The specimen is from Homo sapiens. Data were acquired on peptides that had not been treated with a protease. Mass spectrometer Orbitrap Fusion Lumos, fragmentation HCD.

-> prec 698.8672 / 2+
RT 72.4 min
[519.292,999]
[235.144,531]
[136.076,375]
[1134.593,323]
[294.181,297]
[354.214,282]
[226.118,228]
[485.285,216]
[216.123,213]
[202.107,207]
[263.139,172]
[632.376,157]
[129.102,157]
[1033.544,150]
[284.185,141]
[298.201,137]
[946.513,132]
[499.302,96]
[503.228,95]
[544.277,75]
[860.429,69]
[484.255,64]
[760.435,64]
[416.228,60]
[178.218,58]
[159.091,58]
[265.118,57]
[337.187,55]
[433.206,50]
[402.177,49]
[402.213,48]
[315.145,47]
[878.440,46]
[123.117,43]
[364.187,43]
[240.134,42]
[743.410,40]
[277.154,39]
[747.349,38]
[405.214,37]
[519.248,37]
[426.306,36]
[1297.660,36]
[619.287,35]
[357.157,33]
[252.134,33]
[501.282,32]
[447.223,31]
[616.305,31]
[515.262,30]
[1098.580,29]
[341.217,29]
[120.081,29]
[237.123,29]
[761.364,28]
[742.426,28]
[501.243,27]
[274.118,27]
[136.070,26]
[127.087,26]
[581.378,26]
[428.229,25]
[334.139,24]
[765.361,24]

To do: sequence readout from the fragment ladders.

The precursor is at m/z 698.8672, its charge is 2+, and its neutral mass is 1395.720 Da.

y series, read from the C-terminus, beginning at water plus a proton (19.018):
y2 294.181: +275.163 = a gap that may be F + K (this step gives no order)
y4 519.292: +225.111 = a gap that may be P + Q (this step gives no order)
y5 632.376: +113.084 = L/I
y6 760.435: +128.059 = Q
y7 946.513: +186.078 = W
y8 1033.544: +87.031 = S
y9 1134.593: +101.049 = T
y10 1297.660: +163.067 = Y
From: last y ion; to: whole peptide (MH+); difference: 99.07 = V

b-ion series, N-terminus onward, starting at 1.007 (a proton):
b2 263.139: +262.132 = a gap that may be V + Y (this step gives no order)
b3 364.187: +101.048 = T
b? 765.361: +401.174 = a gap of unknown composition
b? 878.440: +113.079 = L/I

The steps fix VYTSWQL(225.111 Da)(275.163 Da), where a mass stands for residues that they leave open. Leu and Ile weigh the same, so both are written L.

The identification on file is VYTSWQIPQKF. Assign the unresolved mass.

PQ weighs 225.111, for the gap of 225.111.
KF weighs 275.163, for the gap of 275.163.
Peptide mass: 1395.719 Da (calculated).

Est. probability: 99%
Fragment matches: immonium F (120.081); immonium Y (136.076); immonium W (159.091); internal PQ (226.118); a2 (235.144); internal YT-CO (237.123); b2 (263.139); internal YT (265.118); internal SW (274.118); y2-NH3 (277.154); y2 (294.181); internal WQ (315.145); internal PQK (354.214); b3 (364.187); internal SWQ (402.177); y3-NH3 (405.214); internal WQI (428.229); b4-H2O (433.206); y4-H2O (501.282); internal TSWQ (503.228); internal SWQI (515.262); y4 (519.292); b5-H2O (619.287); y5 (632.376); y6-NH3 (743.410); b6-H2O (747.349); y6 (760.435); b6 (765.361); b7-H2O (860.429); b7 (878.440); y7 (946.513); y8 (1033.544); y9 (1134.593); y10 (1297.660)